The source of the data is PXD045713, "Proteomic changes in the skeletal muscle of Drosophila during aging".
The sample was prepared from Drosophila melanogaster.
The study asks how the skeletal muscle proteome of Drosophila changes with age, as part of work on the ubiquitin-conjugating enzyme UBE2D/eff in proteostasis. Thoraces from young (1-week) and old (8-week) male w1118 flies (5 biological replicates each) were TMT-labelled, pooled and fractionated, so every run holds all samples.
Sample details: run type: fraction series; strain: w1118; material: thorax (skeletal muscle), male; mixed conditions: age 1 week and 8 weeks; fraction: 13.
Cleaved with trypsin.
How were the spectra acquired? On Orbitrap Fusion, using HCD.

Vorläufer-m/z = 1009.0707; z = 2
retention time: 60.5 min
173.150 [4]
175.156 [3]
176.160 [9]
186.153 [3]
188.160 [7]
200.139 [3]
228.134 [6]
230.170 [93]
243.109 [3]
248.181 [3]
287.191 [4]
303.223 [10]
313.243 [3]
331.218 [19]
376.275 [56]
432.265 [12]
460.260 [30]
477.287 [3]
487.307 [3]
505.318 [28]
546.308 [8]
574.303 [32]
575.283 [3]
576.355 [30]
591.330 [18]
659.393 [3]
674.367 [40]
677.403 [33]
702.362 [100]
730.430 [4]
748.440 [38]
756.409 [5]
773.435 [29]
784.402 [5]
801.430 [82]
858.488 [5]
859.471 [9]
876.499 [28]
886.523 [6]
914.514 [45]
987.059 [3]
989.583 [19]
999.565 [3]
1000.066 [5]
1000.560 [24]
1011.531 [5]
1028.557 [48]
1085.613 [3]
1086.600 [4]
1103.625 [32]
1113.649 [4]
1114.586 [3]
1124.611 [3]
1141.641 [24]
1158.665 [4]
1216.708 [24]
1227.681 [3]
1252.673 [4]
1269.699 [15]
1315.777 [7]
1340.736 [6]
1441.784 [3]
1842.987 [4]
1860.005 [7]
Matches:
* [+229.1629]-TENQVINLQATAEK[+229.1629] (confident)
Molecular formula: C81[13C]8H151N21[15N]2O29 | Theoretical neutral mass: 2016.1257 Da | Neutral mass: 2016.127 Da
Fragment ions: 376.275 y1, 505.318 y2, 576.355 y3, 677.403 y4, 748.440 y5, 876.499 y6, 989.583 y7, 1103.625 y8, 1216.708 y9, 1315.777 y10, 331.218 b1, 460.260 b2, 574.303 b3, 702.362 b4, 801.430 b5, 914.514 b6, 1028.557 b7, 1141.641 b8, 1269.699 b9, 1340.736 b10, 1441.784 b11, 487.307 y2-H2O, 659.393 y4-H2O, 730.430 y5-H2O, 858.488 y6-H2O, 859.471 y6-NH3, 1085.613 y8-H2O, 1086.600 y8-NH3, 784.402 b5-NH3, 1011.531 b7-NH3, 1124.611 b8-NH3, 1252.673 b9-NH3, 303.223 a1, 432.265 a2, 546.308 a3, 674.367 a4, 773.435 a5, 886.523 a6, 1113.649 a8, 1000.066 prec-H2O 2+, 1000.560 prec-NH3 2+, 200.139 internal QV-CO, 228.134 internal QV, 243.109 internal NQ, 230.170 cleaved tag